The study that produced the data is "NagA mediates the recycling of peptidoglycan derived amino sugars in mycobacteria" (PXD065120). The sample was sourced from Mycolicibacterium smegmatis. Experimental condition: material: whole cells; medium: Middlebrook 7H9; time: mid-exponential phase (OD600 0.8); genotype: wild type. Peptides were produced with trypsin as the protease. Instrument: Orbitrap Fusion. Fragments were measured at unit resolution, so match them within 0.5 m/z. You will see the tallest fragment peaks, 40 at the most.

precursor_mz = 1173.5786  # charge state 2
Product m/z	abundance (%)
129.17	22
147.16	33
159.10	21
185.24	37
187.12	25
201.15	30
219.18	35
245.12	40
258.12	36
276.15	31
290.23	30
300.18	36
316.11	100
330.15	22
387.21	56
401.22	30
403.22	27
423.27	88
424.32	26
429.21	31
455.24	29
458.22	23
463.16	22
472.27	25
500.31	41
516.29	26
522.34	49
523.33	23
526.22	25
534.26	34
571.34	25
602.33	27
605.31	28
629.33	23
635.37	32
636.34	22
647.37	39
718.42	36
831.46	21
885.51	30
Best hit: LADEAFALGGQTSAESYLVFEK
Conf.: secure
PTMs: none
Formula: C106H160N24O36
Theoretical neutral mass: 2345.1427 Da
Intensity explained: 49%
Protein match: Biotin-dependent acyl-coenzyme A carboxylase alpha3 subunit (accA3, I7G6G9)
Protein positions: 51-72
Measured neutral mass: 2345.143 Da
Annotation: 129.17 = y1-H2O; 147.16 = y1; 185.24 = b2; 276.15 = y2; 300.18 = b3; 401.22 = a4; 423.27 = y3; 424.32 = y3 isotope; 429.21 = b4; 472.27 = a5; 500.31 = b5; 522.34 = y4; 523.33 = y4 isotope; 629.33 = b6-H2O; 635.37 = y5; 647.37 = b6; 718.42 = b7; 831.46 = b8; 885.51 = y7